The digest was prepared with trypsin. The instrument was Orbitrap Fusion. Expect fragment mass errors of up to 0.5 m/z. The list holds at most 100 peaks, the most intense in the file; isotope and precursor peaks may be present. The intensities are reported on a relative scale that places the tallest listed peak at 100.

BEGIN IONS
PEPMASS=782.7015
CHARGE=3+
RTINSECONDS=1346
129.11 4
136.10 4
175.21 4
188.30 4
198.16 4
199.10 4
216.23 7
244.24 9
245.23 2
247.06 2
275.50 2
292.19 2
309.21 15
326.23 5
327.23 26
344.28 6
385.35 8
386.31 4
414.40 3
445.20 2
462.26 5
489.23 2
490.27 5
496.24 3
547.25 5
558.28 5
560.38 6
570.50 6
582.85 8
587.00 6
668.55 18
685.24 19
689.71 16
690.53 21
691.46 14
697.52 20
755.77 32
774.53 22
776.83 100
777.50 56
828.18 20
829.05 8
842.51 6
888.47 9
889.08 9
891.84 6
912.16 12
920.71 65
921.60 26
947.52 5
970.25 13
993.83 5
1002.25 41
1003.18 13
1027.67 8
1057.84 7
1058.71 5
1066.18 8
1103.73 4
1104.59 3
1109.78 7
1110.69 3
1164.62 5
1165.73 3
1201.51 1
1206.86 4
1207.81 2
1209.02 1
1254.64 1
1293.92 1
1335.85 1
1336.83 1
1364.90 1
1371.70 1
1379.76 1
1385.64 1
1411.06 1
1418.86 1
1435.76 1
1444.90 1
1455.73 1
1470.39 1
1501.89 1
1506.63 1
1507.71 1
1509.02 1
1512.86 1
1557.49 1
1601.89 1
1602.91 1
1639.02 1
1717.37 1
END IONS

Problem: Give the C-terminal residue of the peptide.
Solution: Arginine, symbol R.

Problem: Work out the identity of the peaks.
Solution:
- 776.83: prec-H2O+++
- 920.71: y16++
- 777.50: prec-NH3+++
- 1002.25: y17++
- 327.23: b3-NH3
- 690.53: y12++
- 828.18: y14++
- 668.55: y17+++
- 970.25: y8
- 582.85: y10++ or b10-H2O++
- 1066.18: y18++
- 1027.67: y9
- 385.35: y3
- 216.23: b2
- 1109.78: y19++
- 842.51: y7
- 891.84: y15++
- 344.28: b3
- 490.27: b4-NH3
- 326.23: b3-H2O
- 1164.62: y10
- 547.25: b5-NH3
- 175.21: y1
- 136.10: imm Y
- 198.16: b2-H2O
- 496.24: y4-H2O
- 1165.73: y10 isotope
- 489.23: b4-H2O
- 1379.76: y12

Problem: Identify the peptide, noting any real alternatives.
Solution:
* QSQYGQM[Oxidation]QSQHGQLQSEPIR (prob. 0.99)

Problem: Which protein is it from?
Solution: GYF domain-containing protein (At1g27430, F4HSW8), residues 931 to 950 (not unique: other genes encoding it, 5).

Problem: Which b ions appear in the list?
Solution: b2 and b3.